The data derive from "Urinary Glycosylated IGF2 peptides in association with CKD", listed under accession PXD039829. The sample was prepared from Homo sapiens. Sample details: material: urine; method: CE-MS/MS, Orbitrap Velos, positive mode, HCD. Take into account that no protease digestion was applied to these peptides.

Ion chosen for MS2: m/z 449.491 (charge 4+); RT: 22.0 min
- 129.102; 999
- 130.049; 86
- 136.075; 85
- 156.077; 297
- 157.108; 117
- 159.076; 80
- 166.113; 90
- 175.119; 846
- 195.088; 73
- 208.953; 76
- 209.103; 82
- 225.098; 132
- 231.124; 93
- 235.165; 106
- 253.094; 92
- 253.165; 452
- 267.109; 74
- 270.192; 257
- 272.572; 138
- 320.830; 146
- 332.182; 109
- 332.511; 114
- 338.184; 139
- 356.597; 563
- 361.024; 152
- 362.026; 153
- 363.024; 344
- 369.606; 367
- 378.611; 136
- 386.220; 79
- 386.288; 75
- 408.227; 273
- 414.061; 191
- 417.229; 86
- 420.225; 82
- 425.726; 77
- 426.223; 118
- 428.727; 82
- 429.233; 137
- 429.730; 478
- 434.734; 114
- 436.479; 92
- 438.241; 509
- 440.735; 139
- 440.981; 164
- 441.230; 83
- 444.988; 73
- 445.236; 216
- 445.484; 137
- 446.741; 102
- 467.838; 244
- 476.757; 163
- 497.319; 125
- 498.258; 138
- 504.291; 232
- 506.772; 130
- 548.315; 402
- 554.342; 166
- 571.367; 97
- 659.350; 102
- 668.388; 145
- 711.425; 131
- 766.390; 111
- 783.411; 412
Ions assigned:
ion	m/z
y1 +R	175.12
y2++ +R	166.11
y7++	438.24
y8++ +H	506.77
y8+++	338.18
b2 +LR	270.19
b4 +VQ	497.32
b5 +G	554.34
b6 +N	668.39
b7 +D	783.41
y1-H2O	157.11
y7-NH3++	429.73
y8-NH3++	498.26
b2-NH3	253.17
b7-NH3	766.39
prec-H2O++++	444.99
prec-NH3++++	445.24
prec-NH3++++ 13C	445.48
Leading candidate: LRVQGNDHSATRERR [firm]
Modified residues: none
Calculated mass: 1793.9357 Da
Bond coverage: 8 of 14
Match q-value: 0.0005
From protein: Inter-alpha-trypsin inhibitor heavy chain H4 (ITIH4, Q14624)
Location: 897-911